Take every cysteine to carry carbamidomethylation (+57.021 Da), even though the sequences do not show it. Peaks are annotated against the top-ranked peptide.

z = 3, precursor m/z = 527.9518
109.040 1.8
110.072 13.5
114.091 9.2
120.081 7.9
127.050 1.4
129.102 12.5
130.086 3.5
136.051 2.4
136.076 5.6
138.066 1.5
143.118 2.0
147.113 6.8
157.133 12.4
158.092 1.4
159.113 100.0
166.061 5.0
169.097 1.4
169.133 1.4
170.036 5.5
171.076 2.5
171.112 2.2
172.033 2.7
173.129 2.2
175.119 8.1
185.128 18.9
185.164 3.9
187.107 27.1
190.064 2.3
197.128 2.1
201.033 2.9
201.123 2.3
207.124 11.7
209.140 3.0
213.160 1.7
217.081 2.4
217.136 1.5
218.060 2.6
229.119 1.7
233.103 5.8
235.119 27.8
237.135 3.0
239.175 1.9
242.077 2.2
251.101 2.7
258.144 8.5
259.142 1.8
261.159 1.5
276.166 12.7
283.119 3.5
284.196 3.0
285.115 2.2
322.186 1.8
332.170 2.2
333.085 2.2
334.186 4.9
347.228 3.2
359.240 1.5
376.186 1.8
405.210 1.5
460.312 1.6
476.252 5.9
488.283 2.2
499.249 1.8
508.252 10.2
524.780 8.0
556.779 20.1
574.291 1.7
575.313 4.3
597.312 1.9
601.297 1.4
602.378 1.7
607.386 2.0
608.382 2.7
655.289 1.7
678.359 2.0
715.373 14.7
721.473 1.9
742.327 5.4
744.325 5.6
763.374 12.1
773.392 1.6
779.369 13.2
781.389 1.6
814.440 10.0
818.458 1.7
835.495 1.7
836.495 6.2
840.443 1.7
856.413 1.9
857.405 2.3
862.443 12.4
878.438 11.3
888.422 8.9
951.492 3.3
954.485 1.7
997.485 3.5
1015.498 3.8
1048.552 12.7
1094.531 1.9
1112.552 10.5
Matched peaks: a(2) at 159.113; PH internal at 235.119; b(2) at 187.107; y(10) 2+ at 556.779; AL internal at 185.128; y(7)-CH4SO at 715.373; imm H at 110.072; y(7) at 779.369; y(2) at 276.166; y(10)-CH4SO at 1048.552; AL-CO internal at 157.133; PH-CO internal at 207.124; y(8) at 878.438; y(10) at 1112.552; y(9) 2+ at 508.252; y(8)-CH4SO at 814.440; b(3) at 258.144; y(1) at 175.119; y(10)-CH4SO 2+ at 524.780; y(9)-CH4SO 2+ at 476.252; VPH internal at 334.186; y(5) at 575.313; LV-CO internal at 185.164; y(9) at 1015.498; y(9)-H2O at 997.485; HV internal at 237.135; VAL internal at 284.196; HV-CO internal at 209.140; VA internal at 171.112; VP internal at 197.128; VA-CO internal at 143.118; y(10)-H2O at 1094.531; y(11)-H2O 2+ at 597.312; y(9)-H2O 2+ at 499.249; y(2)-NH3 at 259.142; LV internal at 213.160; y(3) at 405.210; y(1)-NH3 at 158.092; b(2)-H2O at 169.097; VP-CO internal at 169.133
Best hit: SVALVPHVGM(ox)GLETR
Assignment confidence: 99%
Modified residues: oxidation on M10
Monoisotopic mass: 1580.8345 Da
Intensity explained: 66%
Cleavages seen: 10 of 14
Neutral mass: 1580.834 Da

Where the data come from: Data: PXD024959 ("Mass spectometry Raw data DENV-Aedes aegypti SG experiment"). The study covers Aedes aegypti and Dengue virus. Cleavage enzyme: trypsin.